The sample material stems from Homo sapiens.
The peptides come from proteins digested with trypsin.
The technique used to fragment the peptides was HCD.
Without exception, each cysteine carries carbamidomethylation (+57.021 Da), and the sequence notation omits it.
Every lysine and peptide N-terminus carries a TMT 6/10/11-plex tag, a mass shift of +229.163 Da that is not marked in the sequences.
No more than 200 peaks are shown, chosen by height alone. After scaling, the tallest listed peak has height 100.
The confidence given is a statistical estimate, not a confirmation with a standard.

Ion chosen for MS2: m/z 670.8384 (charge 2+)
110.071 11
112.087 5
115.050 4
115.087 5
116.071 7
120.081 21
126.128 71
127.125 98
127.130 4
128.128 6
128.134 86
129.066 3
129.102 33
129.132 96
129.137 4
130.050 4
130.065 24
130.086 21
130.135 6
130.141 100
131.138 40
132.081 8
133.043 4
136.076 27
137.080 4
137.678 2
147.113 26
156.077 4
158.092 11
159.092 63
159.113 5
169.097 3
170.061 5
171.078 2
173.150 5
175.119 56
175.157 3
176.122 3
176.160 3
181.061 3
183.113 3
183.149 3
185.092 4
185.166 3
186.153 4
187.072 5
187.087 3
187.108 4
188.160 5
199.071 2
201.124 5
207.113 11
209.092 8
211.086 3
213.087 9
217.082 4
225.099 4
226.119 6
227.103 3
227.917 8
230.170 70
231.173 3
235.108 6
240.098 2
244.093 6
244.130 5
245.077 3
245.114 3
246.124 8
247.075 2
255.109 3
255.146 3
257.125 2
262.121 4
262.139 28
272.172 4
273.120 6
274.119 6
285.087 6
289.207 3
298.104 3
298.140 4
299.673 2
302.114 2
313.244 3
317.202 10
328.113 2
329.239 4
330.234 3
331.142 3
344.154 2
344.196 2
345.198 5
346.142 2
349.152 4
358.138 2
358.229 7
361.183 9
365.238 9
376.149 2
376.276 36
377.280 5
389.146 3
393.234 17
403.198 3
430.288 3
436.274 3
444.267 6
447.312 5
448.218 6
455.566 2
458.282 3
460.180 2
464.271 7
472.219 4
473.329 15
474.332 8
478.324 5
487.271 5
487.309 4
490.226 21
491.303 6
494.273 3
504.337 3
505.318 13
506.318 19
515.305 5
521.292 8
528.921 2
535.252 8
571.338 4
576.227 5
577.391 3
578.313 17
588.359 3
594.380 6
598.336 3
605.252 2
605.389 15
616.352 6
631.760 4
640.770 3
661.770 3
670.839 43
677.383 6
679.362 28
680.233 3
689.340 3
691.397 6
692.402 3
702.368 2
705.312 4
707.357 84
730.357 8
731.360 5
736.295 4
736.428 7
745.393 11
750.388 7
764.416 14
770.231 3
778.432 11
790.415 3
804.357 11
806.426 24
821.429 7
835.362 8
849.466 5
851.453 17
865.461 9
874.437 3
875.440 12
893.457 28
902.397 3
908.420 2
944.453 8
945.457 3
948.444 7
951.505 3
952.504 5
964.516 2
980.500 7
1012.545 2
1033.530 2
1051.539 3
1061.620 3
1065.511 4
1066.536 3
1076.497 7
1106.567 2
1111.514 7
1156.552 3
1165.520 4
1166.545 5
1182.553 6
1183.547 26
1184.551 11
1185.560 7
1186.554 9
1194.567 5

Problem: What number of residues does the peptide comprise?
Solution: 9 residues in total.

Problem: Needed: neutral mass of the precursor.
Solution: With 1.00728 as the proton mass, (m/z − 1.00728) × 2 = 1339.662 Da.

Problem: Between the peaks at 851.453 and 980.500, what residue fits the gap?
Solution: The match is glutamate (E): gap 129.047, residue mass 129.043.

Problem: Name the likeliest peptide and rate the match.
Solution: YLVMDEADR
Assignment confidence: secure, 99%

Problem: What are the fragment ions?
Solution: imm. R-NH3 = 112.087 | tag reporter = 126.128 | tag reporter = 127.125 | tag reporter = 127.130 | tag reporter = 128.128 | tag reporter = 128.134 | tag reporter = 129.132 | tag reporter = 129.137 | tag reporter = 130.135 | tag reporter = 130.141 | tag reporter = 131.138 | imm. Y = 136.076 | imm. Y 13C = 137.080 | y_1-NH3 = 158.092 | y_1 = 175.119 | y_1 13C = 176.122 | whole tag = 230.170 | whole tag 13C = 231.173 | y_2-NH3 = 273.120 | y_3-NH3 = 344.154 | VMD internal = 346.142 | y_3 = 361.183 | a_1 = 365.238 | b_1 = 393.234 | y_4-H2O = 472.219 | a_2 = 478.324 | y_4 = 490.226 | b_2 = 506.318 | a_3 = 577.391 | y_5 = 605.252 | b_3 = 605.389 | precursor++ = 670.839 | y_6 = 736.295 | b_4 = 736.428 | y_7 = 835.362 | b_5 = 851.453 | y_8 = 948.444 | a_6 = 952.504 | b_6 = 980.500 | b_7-H2O = 1033.530 | b_7 = 1051.539

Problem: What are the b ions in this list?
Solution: b1, b2, b3, b4, b5, b6 and b7.